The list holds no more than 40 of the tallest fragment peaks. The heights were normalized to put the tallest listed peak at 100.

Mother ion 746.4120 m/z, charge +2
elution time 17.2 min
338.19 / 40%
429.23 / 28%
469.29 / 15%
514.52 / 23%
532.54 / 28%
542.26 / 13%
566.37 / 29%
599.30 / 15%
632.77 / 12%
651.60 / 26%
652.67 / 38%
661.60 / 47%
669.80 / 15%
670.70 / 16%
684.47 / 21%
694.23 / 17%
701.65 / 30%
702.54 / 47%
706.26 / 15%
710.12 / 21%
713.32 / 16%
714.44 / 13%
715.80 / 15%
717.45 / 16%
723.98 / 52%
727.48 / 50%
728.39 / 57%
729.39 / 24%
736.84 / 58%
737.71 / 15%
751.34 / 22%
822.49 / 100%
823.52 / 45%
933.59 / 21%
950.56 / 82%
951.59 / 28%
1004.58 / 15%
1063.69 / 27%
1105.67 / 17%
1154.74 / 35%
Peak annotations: y2 at 338.19, b4 at 429.23, y9++ at 532.54, b5 at 542.26, y4 at 566.37, y11++ at 661.60, y6 at 751.34, y7 at 822.49, y7 iso1 at 823.52, y8-NH3 at 933.59, y8 at 950.56, y8 iso1 at 951.59, y9 at 1063.69, b11 at 1154.74
Best match: AVEEIKAGKVEYR
Assignment confidence: 99%
PTMs: none
Chemical formula: C66H110N18O21
Monoisotopic mass: 1490.8093 Da
Precursor error: +0.1 ppm
Matched intensity: 45%
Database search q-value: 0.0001
From protein: Large ribosomal subunit protein uL1 (rplA, P66091)
Location: 152-164
Species: Staphylococcus aureus
Neutral mass: 1490.809 Da

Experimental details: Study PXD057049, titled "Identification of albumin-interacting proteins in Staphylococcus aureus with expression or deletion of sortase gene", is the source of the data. Origin (species): Staphylococcus aureus. The sample: genotype: wild type; treatment: albumin bait; extract: albumin pull-down. The proteins had been digested by trypsin. Which instrument and fragmentation? LTQ Orbitrap Elite and CID. The fragment scans are low resolution (about ±0.5 m/z).